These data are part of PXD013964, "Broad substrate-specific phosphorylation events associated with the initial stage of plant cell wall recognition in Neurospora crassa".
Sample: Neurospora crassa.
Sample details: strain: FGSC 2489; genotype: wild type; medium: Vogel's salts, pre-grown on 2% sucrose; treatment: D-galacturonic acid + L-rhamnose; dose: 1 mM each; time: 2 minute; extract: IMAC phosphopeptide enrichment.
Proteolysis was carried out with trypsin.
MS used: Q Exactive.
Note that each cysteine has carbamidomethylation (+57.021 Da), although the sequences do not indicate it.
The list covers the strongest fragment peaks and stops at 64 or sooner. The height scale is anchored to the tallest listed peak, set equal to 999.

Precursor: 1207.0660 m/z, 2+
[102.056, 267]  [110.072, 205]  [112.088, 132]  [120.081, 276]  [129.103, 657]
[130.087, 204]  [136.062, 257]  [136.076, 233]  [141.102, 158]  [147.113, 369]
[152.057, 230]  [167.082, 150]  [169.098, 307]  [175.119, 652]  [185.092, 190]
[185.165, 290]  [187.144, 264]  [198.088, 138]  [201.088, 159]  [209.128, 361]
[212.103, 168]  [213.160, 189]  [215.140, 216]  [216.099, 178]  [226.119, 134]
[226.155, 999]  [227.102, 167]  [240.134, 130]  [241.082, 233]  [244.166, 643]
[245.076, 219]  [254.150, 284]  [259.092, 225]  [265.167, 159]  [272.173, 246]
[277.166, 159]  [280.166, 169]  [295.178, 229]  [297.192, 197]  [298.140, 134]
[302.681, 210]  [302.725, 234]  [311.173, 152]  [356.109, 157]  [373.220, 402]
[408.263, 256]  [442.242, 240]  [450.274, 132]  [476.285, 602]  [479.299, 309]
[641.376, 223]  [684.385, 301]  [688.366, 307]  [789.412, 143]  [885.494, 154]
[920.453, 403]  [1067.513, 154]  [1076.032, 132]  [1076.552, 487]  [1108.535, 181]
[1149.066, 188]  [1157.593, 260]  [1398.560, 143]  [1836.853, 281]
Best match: KPS(ph)IAPSTTSTNLDMTPDSLTR (medium)
Measured neutral mass: 2412.117 Da
Assigned peaks: 226.155: b_2 | 175.119: y_1 | 476.285: y_4 | 920.453: y_8 | 209.128: b_2-NH3 | 479.299: b_5-H3PO4 | 688.366: y_6 | 1836.853: y_17 | 408.263: b_4-H3PO4 | 295.178: b_3-H3PO4 | 789.412: y_7 | 112.088: imm(R-NH3)